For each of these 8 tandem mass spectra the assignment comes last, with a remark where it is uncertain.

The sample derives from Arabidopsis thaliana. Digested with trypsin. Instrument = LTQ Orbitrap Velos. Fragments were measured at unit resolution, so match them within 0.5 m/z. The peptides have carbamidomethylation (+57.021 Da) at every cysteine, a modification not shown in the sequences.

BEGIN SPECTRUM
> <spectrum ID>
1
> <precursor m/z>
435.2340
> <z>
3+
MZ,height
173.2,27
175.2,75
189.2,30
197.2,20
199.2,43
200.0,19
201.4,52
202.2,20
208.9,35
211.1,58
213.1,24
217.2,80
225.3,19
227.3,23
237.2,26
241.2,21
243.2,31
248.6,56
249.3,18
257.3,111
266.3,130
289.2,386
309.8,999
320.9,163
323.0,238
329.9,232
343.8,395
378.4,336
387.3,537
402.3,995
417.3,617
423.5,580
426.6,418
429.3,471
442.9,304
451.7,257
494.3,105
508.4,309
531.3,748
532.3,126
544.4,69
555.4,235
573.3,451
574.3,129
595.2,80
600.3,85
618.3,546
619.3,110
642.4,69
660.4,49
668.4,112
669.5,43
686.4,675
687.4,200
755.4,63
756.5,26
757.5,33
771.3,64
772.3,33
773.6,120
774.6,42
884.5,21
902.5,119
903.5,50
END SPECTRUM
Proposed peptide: GGLSSESVADLIR
Match confidence: moderate, 80%
Also possible: TDKGEEIVKER (very weak, 5%)
More than one peptide fits the precursor and some of the fragments.
Annotation, assuming the first: 175.2: y1; 257.3: b6-H2O(2+); 266.3: b6(2+); 309.8: b7(2+); 343.8: y6(2+); 387.3: y7(2+); 402.3: b5; 429.3: prec-H2O(3+); 451.7: y8(2+); 531.3: b6; 532.3: b6 isotope; 595.2: y11(2+); 600.3: b7-H2O; 618.3: b7; 619.3: b7 isotope; 668.4: y6-H2O; 686.4: y6; 687.4: y6 isotope; 755.4: y7-H2O; 773.6: y7; 774.6: y7 isotope; 884.5: y8-H2O; 902.5: y8

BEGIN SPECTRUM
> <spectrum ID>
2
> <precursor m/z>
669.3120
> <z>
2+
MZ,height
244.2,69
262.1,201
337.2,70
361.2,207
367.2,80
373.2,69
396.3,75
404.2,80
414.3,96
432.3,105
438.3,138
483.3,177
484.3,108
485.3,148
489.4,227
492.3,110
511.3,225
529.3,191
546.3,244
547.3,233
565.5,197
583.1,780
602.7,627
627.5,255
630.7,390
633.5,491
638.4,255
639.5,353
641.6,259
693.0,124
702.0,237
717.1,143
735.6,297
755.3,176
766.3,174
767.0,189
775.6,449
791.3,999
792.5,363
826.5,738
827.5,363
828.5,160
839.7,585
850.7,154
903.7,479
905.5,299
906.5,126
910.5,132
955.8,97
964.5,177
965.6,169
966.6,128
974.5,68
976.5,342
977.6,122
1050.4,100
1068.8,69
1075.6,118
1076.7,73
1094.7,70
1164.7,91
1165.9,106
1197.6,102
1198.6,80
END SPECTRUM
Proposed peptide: FNVAN[Deamidated]PTTGCQK
Match confidence: strong, 90%
Annotation: 244.2: b2-H2O; 262.1: b2; 361.2: b3; 396.3: y7(2+); 404.2: a4; 414.3: b4-H2O; 432.3: b4; 489.4: y9(2+); 492.3: y4; 529.3: b5-H2O; 547.3: b5; 791.3: y7; 792.5: y7 isotope

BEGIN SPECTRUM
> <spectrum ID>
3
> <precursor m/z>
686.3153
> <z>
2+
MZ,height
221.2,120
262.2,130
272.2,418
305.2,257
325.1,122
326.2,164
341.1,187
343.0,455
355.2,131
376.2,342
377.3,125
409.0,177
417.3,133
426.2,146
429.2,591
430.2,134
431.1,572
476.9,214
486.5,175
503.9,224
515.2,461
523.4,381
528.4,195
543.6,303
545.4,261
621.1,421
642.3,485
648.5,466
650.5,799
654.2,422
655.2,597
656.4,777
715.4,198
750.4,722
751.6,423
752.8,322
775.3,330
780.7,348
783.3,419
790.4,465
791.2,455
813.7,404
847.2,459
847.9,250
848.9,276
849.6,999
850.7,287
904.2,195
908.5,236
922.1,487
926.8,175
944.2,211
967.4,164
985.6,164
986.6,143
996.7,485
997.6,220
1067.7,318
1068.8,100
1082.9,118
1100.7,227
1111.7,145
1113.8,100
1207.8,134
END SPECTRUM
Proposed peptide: [Delta:H(2)C(2)]-DYAFVEFSDPR
Match confidence: strong, 85%
Annotation: 272.2: y2; 305.2: b2; 376.2: b3; 377.3: b3 isotope; 523.4: b4; 750.4: y6; 751.6: y6 isotope; 849.6: y7; 850.7: y7 isotope; 967.4: b8-H2O; 985.6: b8; 996.7: y8; 997.6: y8 isotope; 1067.7: y9; 1068.8: y9 isotope; 1100.7: b9

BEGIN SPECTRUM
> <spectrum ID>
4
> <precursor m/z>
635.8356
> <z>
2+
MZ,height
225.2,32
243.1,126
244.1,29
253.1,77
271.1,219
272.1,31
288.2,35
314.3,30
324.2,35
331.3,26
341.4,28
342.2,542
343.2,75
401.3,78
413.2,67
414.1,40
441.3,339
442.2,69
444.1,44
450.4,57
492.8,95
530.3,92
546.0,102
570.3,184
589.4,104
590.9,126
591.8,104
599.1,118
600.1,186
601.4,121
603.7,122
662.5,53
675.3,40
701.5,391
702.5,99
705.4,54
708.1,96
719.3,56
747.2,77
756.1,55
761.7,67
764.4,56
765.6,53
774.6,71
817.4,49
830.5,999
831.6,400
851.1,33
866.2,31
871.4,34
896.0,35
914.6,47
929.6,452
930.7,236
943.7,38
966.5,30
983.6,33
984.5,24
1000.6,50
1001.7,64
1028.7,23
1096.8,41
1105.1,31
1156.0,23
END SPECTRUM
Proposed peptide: [Acetyl]-DLAVEGNEIIR
Match confidence: moderate, 75%
Annotation: 243.1: a2; 253.1: b2-H2O; 271.1: b2; 288.2: y2; 324.2: b3-H2O; 342.2: b3; 401.3: y3; 413.2: a4; 441.3: b4; 442.2: b4 isotope; 530.3: y4; 570.3: b5; 701.5: y6; 702.5: y6 isotope; 830.5: y7; 831.6: y7 isotope; 929.6: y8; 930.7: y8 isotope; 966.5: b9-NH3; 1000.6: y9

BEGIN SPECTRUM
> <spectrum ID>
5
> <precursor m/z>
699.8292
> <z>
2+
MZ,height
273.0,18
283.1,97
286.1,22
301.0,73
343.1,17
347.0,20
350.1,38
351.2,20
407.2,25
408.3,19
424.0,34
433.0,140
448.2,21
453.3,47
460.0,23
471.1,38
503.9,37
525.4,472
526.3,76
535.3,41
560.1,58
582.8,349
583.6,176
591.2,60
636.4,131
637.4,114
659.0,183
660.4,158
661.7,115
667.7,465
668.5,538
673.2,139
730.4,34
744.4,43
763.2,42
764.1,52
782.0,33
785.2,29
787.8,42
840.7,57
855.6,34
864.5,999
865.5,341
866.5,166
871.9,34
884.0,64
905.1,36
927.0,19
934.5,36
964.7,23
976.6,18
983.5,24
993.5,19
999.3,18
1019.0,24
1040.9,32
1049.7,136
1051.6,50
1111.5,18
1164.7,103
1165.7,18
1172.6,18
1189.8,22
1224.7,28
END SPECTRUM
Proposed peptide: SM[Oxidation]N[Deamidated]GKPMGGSFLR
Match confidence: very strong, 99%
Annotation: 350.1: b3; 407.2: b4; 433.0: y8(2+); 525.4: y10(2+); 535.3: b5; 582.8: y11(2+); 636.4: y6; 763.2: b7; 864.5: y8; 865.5: y8 isotope; 1049.7: y10; 1111.5: b11; 1164.7: y11; 1165.7: y11 isotope; 1224.7: b12

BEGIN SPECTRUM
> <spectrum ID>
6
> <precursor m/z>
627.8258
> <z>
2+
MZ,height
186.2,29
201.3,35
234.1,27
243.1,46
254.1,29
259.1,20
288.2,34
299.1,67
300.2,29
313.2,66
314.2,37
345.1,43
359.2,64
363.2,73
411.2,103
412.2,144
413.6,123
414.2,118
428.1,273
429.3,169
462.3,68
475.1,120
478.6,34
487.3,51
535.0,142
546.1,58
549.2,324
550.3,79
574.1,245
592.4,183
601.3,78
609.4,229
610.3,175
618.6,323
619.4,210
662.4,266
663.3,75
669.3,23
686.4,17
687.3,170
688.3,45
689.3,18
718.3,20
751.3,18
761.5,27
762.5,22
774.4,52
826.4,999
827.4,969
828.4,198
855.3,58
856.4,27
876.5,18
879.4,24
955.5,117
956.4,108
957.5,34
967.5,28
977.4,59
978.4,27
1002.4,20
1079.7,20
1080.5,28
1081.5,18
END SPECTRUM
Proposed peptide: AN[Deamidated]LEPQNQALR
Match confidence: weak, 50%
Also possible: ANLEPQ[Deamidated]NQALR (weak, 40%)
These differ only in where the modification sits.
Annotation, assuming the first: 288.2: y2; 359.2: y3; 411.2: b4-H2O; 412.2: b4-NH3; 414.2: y7(2+); 487.3: y4; 535.0: y9(2+); 592.4: y10(2+); 601.3: y5; 618.6: prec-H2O(2+); 751.3: b7-NH3; 826.4: y7; 879.4: b8-NH3; 955.5: y8; 967.5: b9; 1080.5: b10; 1081.5: b10 isotope

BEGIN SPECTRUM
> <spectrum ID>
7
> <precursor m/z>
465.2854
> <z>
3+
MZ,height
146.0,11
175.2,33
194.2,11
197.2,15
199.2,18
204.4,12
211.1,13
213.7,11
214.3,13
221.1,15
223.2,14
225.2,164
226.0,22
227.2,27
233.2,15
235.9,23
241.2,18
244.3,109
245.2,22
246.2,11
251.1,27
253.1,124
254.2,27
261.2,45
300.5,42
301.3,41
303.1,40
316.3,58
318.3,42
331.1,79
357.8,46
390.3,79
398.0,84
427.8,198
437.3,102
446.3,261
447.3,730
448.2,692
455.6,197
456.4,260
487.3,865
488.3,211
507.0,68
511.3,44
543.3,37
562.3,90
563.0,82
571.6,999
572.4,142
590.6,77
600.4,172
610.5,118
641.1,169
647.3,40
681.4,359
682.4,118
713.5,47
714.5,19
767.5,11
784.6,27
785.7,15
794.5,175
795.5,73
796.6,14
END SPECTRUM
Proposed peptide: [Delta:H(2)C(2)]-ILEEVAIIPSKR
Match confidence: moderate, 80%
Annotation: 175.2: y1; 225.2: a2; 244.3: y4(2+); 253.1: b2; 303.1: y2; 390.3: y3; 398.0: b7(2+); 487.3: y4; 488.3: y4 isotope; 507.0: y9(2+); 511.3: b4; 571.6: y10(2+); 600.4: y5; 610.5: b11(2+) or b5; 681.4: b6; 682.4: b6 isotope; 713.5: y6; 714.5: y6 isotope; 784.6: y7; 785.7: y7 isotope; 794.5: b7; 795.5: b7 isotope

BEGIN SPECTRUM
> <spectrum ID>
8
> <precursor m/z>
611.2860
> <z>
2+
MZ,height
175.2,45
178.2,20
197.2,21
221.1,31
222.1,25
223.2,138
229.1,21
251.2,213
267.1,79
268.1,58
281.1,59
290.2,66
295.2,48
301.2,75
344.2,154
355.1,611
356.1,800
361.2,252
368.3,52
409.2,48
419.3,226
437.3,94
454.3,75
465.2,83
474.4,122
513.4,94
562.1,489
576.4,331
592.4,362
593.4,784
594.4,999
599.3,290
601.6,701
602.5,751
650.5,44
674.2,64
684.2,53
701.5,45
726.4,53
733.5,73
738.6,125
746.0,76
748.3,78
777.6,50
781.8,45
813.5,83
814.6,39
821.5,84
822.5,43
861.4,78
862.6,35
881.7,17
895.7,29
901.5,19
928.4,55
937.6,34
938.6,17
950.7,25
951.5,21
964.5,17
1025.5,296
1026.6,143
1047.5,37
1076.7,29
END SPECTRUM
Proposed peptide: [Acetyl]-GPPDSDHIWR
Match confidence: moderate, 70%
Annotation: 175.2: y1; 197.2: b2; 344.2: y2-NH3; 361.2: y2; 409.2: b4; 465.2: y7(2+); 474.4: y3; 513.4: y8(2+); 562.1: y9(2+); 593.4: y4-H2O; 602.5: prec-H2O(2+); 726.4: y5; 748.3: b7; 813.5: y6; 814.6: y6 isotope; 861.4: b8; 862.6: b8 isotope; 928.4: y7; 1025.5: y8; 1026.6: y8 isotope; 1047.5: b9